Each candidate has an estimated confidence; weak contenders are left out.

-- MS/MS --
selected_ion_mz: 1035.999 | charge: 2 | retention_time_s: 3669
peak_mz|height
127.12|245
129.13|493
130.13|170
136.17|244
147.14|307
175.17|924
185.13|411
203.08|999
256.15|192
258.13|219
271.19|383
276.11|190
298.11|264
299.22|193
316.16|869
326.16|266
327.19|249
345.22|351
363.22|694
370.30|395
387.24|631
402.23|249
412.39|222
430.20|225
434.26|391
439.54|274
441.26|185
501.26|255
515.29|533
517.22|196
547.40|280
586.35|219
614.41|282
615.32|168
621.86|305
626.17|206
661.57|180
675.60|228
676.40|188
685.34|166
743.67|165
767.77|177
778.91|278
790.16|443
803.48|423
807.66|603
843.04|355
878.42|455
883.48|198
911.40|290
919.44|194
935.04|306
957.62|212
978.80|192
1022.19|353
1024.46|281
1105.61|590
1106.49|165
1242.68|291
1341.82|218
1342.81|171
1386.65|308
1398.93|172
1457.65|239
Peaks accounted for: 147.14 is y1; 276.11 is y2; 363.22 is y3; 434.26 is y4; 547.40 is y5; 919.44 is y8; 1105.61 is y9; 1242.68 is y10; 621.86 is y10(2+); 1386.65 is y12; 1457.65 is y13; 778.91 is y14(2+); 807.66 is y15(2+); 843.04 is y16(2+); 878.42 is y17(2+); 935.04 is y18(2+); 203.08 is b2; 316.16 is b3; 387.24 is b4; 515.29 is b6; 614.41 is b7; 685.34 is b8; 129.13 is y1-18; 258.13 is y2-18; 345.22 is y3-18; 185.13 is b2-18; 298.11 is b3-18; 441.26 is b5-17; 175.17 is a2; 430.20 is a5; 586.35 is a7; 1106.49 is y9 M+1
Leading candidate: AMIAAGVAGSHWEDQLASEK (very strong)
Modified residues: none | Formula: C89H139N25O30S | Monoisotopic mass: 2069.9840 Da | Bonds covered: 15 of 19 | Organism: Mycolicibacterium smegmatis | Measured neutral mass: 2069.983 Da

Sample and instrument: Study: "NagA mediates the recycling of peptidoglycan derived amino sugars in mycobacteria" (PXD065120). This sample is of Mycolicibacterium smegmatis origin. The sample: material: whole cells; medium: Middlebrook 7H9; time: mid-exponential phase (OD600 0.8); genotype: wild type. Cleaved with trypsin. Instrument | Orbitrap Fusion. Fragments were measured at unit resolution, so match them within 0.5 m/z.